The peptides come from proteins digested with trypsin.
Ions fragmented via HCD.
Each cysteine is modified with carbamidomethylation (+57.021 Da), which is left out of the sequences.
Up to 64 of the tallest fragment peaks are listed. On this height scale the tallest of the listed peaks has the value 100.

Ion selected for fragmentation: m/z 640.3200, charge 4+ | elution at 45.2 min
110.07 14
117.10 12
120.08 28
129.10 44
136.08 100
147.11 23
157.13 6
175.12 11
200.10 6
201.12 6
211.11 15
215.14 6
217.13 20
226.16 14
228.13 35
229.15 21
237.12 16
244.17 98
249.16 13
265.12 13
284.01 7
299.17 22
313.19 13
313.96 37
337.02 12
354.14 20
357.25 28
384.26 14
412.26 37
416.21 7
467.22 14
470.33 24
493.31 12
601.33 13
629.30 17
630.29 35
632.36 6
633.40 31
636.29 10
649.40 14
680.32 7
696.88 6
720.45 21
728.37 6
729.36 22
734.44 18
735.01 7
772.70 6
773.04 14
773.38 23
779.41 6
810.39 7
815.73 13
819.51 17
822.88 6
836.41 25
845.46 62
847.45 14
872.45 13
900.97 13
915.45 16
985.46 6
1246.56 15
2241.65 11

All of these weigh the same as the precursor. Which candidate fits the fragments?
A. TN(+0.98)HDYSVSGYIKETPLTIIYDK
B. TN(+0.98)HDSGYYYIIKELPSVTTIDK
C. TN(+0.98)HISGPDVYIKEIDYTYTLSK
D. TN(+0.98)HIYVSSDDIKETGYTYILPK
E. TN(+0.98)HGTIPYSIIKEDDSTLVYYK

(D)
b and y ions matched in the spectrum: 2 for A, 2 for B, 4 for C, 12 for D and 4 for E.

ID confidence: 99%
Fragment matches: [(110.07, "imm. H"), (129.10, "y1-H2O"), (136.08, "imm. Y"), (147.11, "y1"), (226.16, "y2-H2O"), (244.17, "y2"), (354.14, "b3"), (357.25, "y3"), (416.21, "internal-KETG"), (467.22, "b4"), (470.33, "y4"), (630.29, "b5"), (633.40, "y5"), (729.36, "b6"), (734.44, "y6"), (915.45, "y16 2+"), (1246.56, "b11")]